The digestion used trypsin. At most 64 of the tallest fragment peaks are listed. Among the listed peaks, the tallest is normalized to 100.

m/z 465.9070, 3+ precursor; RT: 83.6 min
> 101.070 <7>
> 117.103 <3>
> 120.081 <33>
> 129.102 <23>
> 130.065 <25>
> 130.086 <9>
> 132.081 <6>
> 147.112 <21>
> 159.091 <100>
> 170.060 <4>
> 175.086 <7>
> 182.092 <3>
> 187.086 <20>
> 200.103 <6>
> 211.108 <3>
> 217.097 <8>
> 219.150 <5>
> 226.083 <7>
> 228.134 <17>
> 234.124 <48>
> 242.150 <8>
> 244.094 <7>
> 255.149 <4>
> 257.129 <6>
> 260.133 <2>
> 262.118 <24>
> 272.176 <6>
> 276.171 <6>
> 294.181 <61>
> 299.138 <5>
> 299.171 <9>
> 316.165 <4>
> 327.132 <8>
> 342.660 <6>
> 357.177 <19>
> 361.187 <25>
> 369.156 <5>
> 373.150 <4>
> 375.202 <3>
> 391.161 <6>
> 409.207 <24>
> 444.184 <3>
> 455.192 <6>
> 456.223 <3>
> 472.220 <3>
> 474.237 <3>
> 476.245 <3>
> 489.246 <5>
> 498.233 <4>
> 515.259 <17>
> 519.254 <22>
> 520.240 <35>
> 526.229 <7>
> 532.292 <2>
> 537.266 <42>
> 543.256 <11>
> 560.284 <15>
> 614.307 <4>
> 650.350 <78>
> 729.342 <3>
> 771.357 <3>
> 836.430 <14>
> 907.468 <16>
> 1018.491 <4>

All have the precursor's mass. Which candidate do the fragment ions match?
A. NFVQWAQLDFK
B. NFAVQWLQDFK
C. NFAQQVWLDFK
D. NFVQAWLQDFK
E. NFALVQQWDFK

(D)
b and y ions matched in the spectrum: 8 for A, 9 for B, 5 for C, 11 for D and 5 for E.

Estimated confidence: secure, 99%
Fragment annotation:
101.070 imm(Q)
120.081 imm(F)
129.102 y1-H2O
130.086 y1-NH3
147.112 y1
159.091 imm(W)
200.103 internal-QA
228.134 internal-VQ
234.124 a2
242.150 internal-LQ
244.094 internal-QD
260.133 y4-H2O 2+
262.118 b2
276.171 y2-H2O
294.181 y2
299.171 internal-VQA
357.177 internal-LQD
361.187 b3
375.202 internal-FVQ
391.161 internal-QDF
409.207 y3
472.220 b4-NH3
489.246 b4
519.254 y4-H2O
520.240 y4-NH3
537.266 y4
543.256 b5-NH3
560.284 b5
650.350 y5
836.430 y6
907.468 y7
1018.491 y8-NH3